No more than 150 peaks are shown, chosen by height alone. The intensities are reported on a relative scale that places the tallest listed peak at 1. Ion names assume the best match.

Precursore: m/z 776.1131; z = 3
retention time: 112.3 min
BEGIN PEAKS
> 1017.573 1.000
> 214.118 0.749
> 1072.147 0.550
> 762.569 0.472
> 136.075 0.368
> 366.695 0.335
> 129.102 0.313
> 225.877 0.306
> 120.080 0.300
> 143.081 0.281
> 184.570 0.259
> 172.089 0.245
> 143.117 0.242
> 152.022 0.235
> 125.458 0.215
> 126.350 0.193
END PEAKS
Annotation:
* 129.102 = y1-H2O
* 136.075 = immonium Y
* 143.081 = b2
* 214.118 = b3
* 1017.573 = y9
Proposed sequence: AAAVNIDNLSVIKPVIMPVAYK (tentative)
Precursor neutral mass: 2325.317 Da

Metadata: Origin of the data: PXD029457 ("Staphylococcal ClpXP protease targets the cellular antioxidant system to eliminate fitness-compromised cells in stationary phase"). The sample under study is from Staphylococcus aureus. Protein digestion was performed with trypsin. What were the spectra measured on? Orbitrap Fusion Lumos.